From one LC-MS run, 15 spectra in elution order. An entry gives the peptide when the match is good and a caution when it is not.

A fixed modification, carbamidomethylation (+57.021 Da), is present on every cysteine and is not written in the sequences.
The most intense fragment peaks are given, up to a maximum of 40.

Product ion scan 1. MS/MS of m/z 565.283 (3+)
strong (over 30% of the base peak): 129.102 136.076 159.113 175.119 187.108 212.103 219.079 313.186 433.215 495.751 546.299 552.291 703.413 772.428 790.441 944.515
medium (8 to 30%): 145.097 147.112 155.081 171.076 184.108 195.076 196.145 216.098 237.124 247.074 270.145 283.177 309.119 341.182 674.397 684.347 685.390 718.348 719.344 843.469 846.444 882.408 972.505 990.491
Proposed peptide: NPNTYLGSGDKLGSNR picked at isotope +1
ID confidence: 0.99
Explained peaks: y1 +R at 175.119; y4 +GSN at 433.215; y5 +L at 546.299; y6 +K at 674.397; y8 +GD at 846.444; y10 +GS at 990.491; y10²⁺ at 495.751; y11²⁺ +L at 552.291; y13²⁺ +TY at 684.347; b2 +NP at 212.103; b2-NH3 at 195.076; b3-NH3 at 309.119; a2 at 184.108; imm(Y) at 136.076

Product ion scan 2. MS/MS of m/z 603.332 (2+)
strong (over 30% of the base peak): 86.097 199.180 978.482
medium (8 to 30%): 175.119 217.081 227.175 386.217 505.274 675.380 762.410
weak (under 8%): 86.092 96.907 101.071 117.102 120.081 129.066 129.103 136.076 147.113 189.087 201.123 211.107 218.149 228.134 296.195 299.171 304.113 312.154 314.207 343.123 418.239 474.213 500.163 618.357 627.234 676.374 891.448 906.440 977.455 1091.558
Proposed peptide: IISESGISSGVR picked at isotope +1
ID confidence: 0.99
Explained peaks: y1 +R at 175.119; y4 +SGV at 418.239; y5 +S at 505.274; y6 +I at 618.357; y7 +G at 675.380; y8 +S at 762.410; y9 +E at 891.448; y10 +S at 978.482; y11 +I at 1091.558; b2 +II at 227.175; b3 +S at 314.207; b3-H2O at 296.195; a2 at 199.180; int(SE-CO) at 189.087; int(IS) at 201.123; int(SE) at 217.081; int(SES) at 304.113; imm(L/I) at 86.097

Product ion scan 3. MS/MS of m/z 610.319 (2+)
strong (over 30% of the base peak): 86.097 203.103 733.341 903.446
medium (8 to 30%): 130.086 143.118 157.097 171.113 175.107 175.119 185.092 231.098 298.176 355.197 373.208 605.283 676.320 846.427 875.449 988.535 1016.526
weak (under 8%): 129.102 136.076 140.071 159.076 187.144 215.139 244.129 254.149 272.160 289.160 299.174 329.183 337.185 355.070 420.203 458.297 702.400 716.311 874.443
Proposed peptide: TTLGIGAGQMNR picked at isotope +1
ID confidence: 0.99
Explained peaks: y1 +R at 175.119; y2 +N at 289.160; y3 +M at 420.203; y5 +GQ at 605.283; y6 +A at 676.320; y7 +G at 733.341; y8 +I at 846.427; y9 +G at 903.446; y10 +L at 1016.526; b2 +TT at 203.103; b4 +LG at 373.208; y7-NH3 at 716.311; b2-H2O at 185.092; b3-H2O at 298.176; b4-H2O at 355.197; a2 at 175.107; int(LG-CO) at 143.118; int(LG) at 171.113; int(TL-CO) at 187.144; int(TL) at 215.139; int(TLG-H2O) at 254.149; int(TLG) at 272.160; imm(L/I) at 86.097

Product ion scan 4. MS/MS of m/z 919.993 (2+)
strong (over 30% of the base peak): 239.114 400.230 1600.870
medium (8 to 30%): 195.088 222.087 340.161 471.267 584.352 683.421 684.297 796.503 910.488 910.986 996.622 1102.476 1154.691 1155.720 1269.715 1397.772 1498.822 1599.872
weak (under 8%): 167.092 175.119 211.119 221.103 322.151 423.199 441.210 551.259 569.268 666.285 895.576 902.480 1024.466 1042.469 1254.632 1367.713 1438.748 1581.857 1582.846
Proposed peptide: THTTQDGTTVIVLAPAGR picked at isotope +1
ID confidence: 0.99
Explained peaks: y1 +R at 175.119; y4 +PAG at 400.230; y5 +A at 471.267; y6 +L at 584.352; y7 +V at 683.421; y8 +I at 796.503; y9 +V at 895.576; y10 +T at 996.622; y12 +GT at 1154.691; y13 +D at 1269.715; y14 +Q at 1397.772; y15 +T at 1498.822; y16 +T at 1599.872; b2 +TH at 239.114; b3 +T at 340.161; b4 +T at 441.210; b5 +Q at 569.268; b6 +D at 684.297; b12 at 1254.632; b13 +L at 1367.713; b14 +A at 1438.748; y16-H2O at 1581.857; y16-NH3 at 1582.846; b2-H2O at 221.103; b3-H2O at 322.151; b4-H2O at 423.199; b5-H2O at 551.259; b6-H2O at 666.285; b10-H2O at 1024.466; a2 at 211.119; p-H2O²⁺ at 910.488; p-NH3²⁺ at 910.986; y16 isotope at 1600.870

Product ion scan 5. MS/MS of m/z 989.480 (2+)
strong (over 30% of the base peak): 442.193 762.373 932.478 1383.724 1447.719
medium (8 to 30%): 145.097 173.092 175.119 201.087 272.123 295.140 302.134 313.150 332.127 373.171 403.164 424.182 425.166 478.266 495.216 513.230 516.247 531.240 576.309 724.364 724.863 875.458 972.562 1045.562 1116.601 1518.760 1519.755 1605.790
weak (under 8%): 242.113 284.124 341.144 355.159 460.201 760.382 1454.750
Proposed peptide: Q[+0.9840]GEASAPSMALGIGENSTVR picked at isotope +2
ID confidence: 0.70
Not ruled out: QGEASAPSMALGIGENSTVR picked at isotope +3, probability 0.20
A deamidated peptide is hard to tell from a heavier isotope of the unmodified one.
Explained peaks for the leading candidate: y1 +R at 175.119; y5 at 576.309; y7 +GE at 762.373; y8 +I at 875.458; y9 +G at 932.478; y10 +L at 1045.562; y11 +A at 1116.601

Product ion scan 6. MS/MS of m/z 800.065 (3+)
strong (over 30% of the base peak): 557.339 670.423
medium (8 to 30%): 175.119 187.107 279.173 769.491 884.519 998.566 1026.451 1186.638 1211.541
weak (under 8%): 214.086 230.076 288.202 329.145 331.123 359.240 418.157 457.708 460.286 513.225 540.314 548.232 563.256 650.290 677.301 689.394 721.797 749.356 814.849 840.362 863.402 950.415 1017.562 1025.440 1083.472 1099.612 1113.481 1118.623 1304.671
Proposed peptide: VSPNDHVNYGQSTNDVIPTAIR picked at isotope +1
ID confidence: 0.99
Explained peaks: y1 +R at 175.119; y2 +I at 288.202; y3 +A at 359.240; y4 +T at 460.286; y5 +P at 557.339; y5²⁺ at 279.173; y6 +I at 670.423; y7 +V at 769.491; y8 +D at 884.519; y9 +N at 998.566; y10 +T at 1099.612; y11 +S at 1186.638; b2 +VS at 187.107; b5 +PND at 513.225; b6 +H at 650.290; b7 +V at 749.356; b8 +N at 863.402; b11 +YGQ at 1211.541; b15²⁺ at 814.849; y5-NH3 at 540.314; int(ND) at 230.076; int(NDV) at 329.145; int(TND) at 331.123; int(STND) at 418.157; int(PNDHV) at 563.256; int(PNDHVN) at 677.301

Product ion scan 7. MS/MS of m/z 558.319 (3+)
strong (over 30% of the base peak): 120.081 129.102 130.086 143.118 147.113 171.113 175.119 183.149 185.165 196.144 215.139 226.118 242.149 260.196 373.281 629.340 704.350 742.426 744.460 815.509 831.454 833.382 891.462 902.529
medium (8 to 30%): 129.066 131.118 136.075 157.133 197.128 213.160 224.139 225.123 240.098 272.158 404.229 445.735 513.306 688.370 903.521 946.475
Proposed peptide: LQTGIEQSAGNSILIK picked at isotope +1
ID confidence: 0.90
Explained peaks: y1 +K at 147.113; y2 +I at 260.196; y3 +L at 373.281; y7 at 744.460; y9 +SA at 902.529; b2 +LQ at 242.149; b5 +TGI at 513.306; y1-H2O at 129.102; y1-NH3 at 130.086; b2-H2O at 224.139; b2-NH3 at 225.123; int(TGI) at 272.158

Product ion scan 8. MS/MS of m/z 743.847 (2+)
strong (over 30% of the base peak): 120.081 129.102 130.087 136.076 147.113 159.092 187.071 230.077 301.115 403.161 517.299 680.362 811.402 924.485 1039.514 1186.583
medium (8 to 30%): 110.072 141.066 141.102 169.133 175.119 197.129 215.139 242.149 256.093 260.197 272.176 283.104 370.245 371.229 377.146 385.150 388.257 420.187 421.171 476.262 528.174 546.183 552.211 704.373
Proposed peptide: AN[+0.9840]NFDLMYEQIK
ID confidence: 0.98
Explained peaks: y1 +K at 147.113; y2 +I at 260.197; y3 +Q at 388.257; y4 +E at 517.299; y5 +Y at 680.362; y6 +M at 811.402; y7 +L at 924.485; y8 +D at 1039.514; y9 +F at 1186.583; b2 +AN[+0.9840] at 187.071; b3 +N at 301.115; y1-H2O at 129.102; y1-NH3 at 130.087; y3-H2O at 370.245; y3-NH3 at 371.229; b3-H2O at 283.104; b5-NH3 at 546.183; int(N[+0.9840]N) at 230.077; int(QI) at 242.149; int(N[+0.9840]NF) at 377.146; int(YEQ-H2O) at 403.161; int(YEQ) at 421.171; int(MYEQ) at 552.211; imm(F) at 120.081; imm(Y) at 136.076

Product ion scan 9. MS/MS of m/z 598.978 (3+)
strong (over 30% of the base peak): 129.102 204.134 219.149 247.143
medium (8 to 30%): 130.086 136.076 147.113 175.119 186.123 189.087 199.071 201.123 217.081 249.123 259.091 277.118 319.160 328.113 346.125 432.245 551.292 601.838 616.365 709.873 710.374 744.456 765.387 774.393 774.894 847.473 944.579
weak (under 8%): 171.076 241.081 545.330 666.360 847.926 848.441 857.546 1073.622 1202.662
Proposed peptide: VFESEEESLKAILDGK picked at isotope +1
ID confidence: 0.99
Explained peaks: y1 +K at 147.113; y2 +G at 204.134; y3 +D at 319.160; y4 +L at 432.245; y5 +I at 545.330; y6 +A at 616.365; y7 +K at 744.456; y8 +L at 857.546; y9 +S at 944.579; y10 +E at 1073.622; y11 +E at 1202.662; y11²⁺ at 601.838; y12²⁺ +E at 666.360; y13²⁺ +S at 709.873; y14²⁺ +E at 774.393; y15²⁺ +F at 847.926; b2 +VF at 247.143; y1-H2O at 129.102; y1-NH3 at 130.086; y2-H2O at 186.123; y14-H2O²⁺ at 765.387; a2 at 219.149; int(ES-CO) at 189.087; int(ES-H2O) at 199.071; int(SL) at 201.123; int(ES) at 217.081; int(EE-H2O) at 241.081; int(FE-CO) at 249.123; int(EE) at 259.091; int(FE) at 277.118; int(ESE-H2O) at 328.113; int(ESE) at 346.125; y13²⁺ isotope at 710.374; y14²⁺ isotope at 774.894

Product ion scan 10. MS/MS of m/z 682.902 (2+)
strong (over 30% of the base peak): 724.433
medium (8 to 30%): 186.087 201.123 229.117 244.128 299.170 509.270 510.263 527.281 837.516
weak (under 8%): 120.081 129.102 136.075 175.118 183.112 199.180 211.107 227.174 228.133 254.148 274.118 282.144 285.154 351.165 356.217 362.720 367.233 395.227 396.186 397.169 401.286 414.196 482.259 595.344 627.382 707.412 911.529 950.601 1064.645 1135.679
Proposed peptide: EVANLLPPELLR picked at isotope +1
ID confidence: 0.99
Explained peaks: y1 +R at 175.118; y3 +LL at 401.286; y5 +PE at 627.382; y6 +P at 724.433; y6²⁺ at 362.720; y7 +L at 837.516; y8 +L at 950.601; y9 +N at 1064.645; y10 +A at 1135.679; b2 +EV at 229.117; b4 +AN at 414.196; b5 +L at 527.281; y6-NH3 at 707.412; b2-H2O at 211.107; b3-H2O at 282.144; b4-H2O at 396.186; b4-NH3 at 397.169; b5-H2O at 509.270; a2 at 201.123; int(AN) at 186.087; int(LL-CO) at 199.180; int(LL) at 227.174; int(NL) at 228.133; int(VAN) at 285.154; int(ANL) at 299.170; int(ELL) at 356.217

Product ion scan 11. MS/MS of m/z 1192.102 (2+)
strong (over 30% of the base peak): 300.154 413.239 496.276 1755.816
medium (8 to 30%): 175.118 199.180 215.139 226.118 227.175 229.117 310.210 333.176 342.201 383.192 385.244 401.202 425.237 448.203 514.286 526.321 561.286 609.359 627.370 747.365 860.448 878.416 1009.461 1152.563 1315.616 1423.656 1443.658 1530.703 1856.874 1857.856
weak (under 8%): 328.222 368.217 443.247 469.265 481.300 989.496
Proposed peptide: IADLLTPQSGAYYEIWLDGEK picked at isotope +1
ID confidence: 0.99
Explained peaks: y3 +GEK at 333.176; y4 +D at 448.203; y5 +L at 561.286; y6 +W at 747.365; y7 +I at 860.448; y8 +E at 989.496; y9 +Y at 1152.563; y10 +Y at 1315.616; y13 +SGA at 1530.703; y15 +PQ at 1755.816; y15²⁺ at 878.416; y16 +T at 1856.874; b3 +IAD at 300.154; b4 +L at 413.239; b5 +L at 526.321; b6 +T at 627.370; b6-H2O at 609.359; a4 at 385.244; int(LL-CO) at 199.180; int(LT) at 215.139; int(PQ) at 226.118; int(LL) at 227.175; int(DL) at 229.117; int(LLT-H2O) at 310.210; int(LLT) at 328.222; int(DLL) at 342.201; int(DLLT) at 443.247

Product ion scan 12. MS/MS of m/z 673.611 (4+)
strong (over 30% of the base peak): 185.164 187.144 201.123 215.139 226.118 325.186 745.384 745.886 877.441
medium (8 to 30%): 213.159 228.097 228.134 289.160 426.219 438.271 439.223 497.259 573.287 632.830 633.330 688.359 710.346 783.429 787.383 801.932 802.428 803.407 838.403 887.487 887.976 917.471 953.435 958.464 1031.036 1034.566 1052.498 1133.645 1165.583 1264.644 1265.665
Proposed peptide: SLVDMTTGLGILPQVIVDQHFHNR picked at isotope +1
ID confidence: 0.99
Explained peaks: y2 +NR at 289.160; y3 +H at 426.219; y4 +F at 573.287; y5 +H at 710.346; y6 +Q at 838.403; y7 +D at 953.435; y8 +V at 1052.498; y9 +I at 1165.583; y10 +V at 1264.644; y10²⁺ at 632.830; y12²⁺ +PQ at 745.384; y12³⁺ at 497.259; y13²⁺ +L at 801.932; b2 +SL at 201.123; int(GLG) at 228.134; int(PQV) at 325.186; int(LPQV) at 438.271; y10²⁺ isotope at 633.330; y12²⁺ isotope at 745.886; y13²⁺ isotope at 802.428

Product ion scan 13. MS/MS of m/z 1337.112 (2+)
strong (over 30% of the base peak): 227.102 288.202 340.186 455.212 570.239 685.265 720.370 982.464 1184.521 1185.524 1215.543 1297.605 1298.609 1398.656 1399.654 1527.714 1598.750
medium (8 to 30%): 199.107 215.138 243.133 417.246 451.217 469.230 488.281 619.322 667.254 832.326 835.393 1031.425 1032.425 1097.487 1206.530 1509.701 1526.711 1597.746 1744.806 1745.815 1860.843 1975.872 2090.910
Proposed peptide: ELPELDDDFAQTISDFDTMAELR picked at isotope +2
ID confidence: 0.90
Not ruled out: ELPELDDDFAQ[+0.9840]TISDFDTMAELR picked at isotope +1, probability 0.05
A deamidated peptide is hard to tell from a heavier isotope of the unmodified one.
Explained peaks for the leading candidate: y2 +LR at 288.202; y3 +E at 417.246; y4 +A at 488.281; y5 +M at 619.322; y6 +T at 720.370; y7 +D at 835.393; y8 +F at 982.464; y9 +D at 1097.487; y10 +S at 1184.521; y11 +I at 1297.605; y12 +T at 1398.656; y13 +Q at 1526.711; y14 +A at 1597.746; y15 +F at 1744.806; b2 +EL at 243.133; b3 +P at 340.186; b4 +E at 469.230; y21-NH3²⁺ at 1206.530; b4-H2O at 451.217; a2 at 215.138; int(PE-CO) at 199.107; int(PE) at 227.102; int(PELD) at 455.212; int(PELDD) at 570.239; int(PELDDD) at 685.265; y10 isotope at 1185.524; y11 isotope at 1298.609; y12 isotope at 1399.654; y13 isotope at 1527.714; y14 isotope at 1598.750; y15 isotope at 1745.815

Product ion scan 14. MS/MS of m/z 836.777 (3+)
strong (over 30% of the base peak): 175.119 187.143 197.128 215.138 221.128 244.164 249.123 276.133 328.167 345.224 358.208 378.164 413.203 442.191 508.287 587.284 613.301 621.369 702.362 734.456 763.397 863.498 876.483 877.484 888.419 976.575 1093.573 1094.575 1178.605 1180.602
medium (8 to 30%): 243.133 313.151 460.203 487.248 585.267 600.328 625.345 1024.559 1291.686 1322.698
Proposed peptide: ETGATPPAYITILDSVIYLENPK picked at isotope +3
ID confidence: 0.90
Explained peaks: y2 +PK at 244.164; y3 +N at 358.208; y4 +E at 487.248; y5 +L at 600.328; y6 +Y at 763.397; y7 +I at 876.483; b5 at 460.203; b9 at 888.419; b5-H2O at 442.191; y7 isotope at 877.484

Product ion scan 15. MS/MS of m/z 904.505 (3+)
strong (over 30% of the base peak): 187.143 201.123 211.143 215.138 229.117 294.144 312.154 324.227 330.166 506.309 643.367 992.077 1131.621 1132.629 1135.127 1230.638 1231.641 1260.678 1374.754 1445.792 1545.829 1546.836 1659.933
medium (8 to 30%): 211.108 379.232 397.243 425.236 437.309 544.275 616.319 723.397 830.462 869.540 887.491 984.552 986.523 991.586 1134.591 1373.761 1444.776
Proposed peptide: EVTLGNDPILLTALEFDLLHFLAR picked at isotope +1
ID confidence: 0.85
Not ruled out: EVTLGN[+0.9840]DPILLTALEFDLLHFLAR, probability 0.15
A deamidated peptide is hard to tell from a heavier isotope of the unmodified one.
Explained peaks for the leading candidate: y4 at 506.309; y5 +H at 643.367; y7 +LL at 869.540; y8 +D at 984.552; y9 +F at 1131.621; y10 +E at 1260.678; y11 +L at 1373.761; y12 +A at 1444.776; y13 +T at 1545.829; y17²⁺ at 991.586; b2 +EV at 229.117; b3 +T at 330.166; b2-H2O at 211.108; b3-H2O at 312.154; b4-H2O at 425.236; a2 at 201.123; int(TL-CO) at 187.143; int(PI) at 211.143; int(TL) at 215.138; int(PIL) at 324.227; int(PILL) at 437.309; y9 isotope at 1132.629; y11 isotope at 1374.754; y13 isotope at 1546.836

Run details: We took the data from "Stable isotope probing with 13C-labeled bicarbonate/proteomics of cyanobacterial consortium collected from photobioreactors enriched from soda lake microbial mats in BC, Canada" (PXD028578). Experimental condition: organism: cyanobacterial consortium (Candidatus Phormidium alkaliphilum with heterotrophic bacteria); material: cell pellet; treatment: 13C-bicarbonate (2% 13C); setting: stirred photobioreactor, 16:8 h light:dark. Protease for the digest: trypsin. For these measurements the instrument was Q Exactive and fragmentation was done by HCD.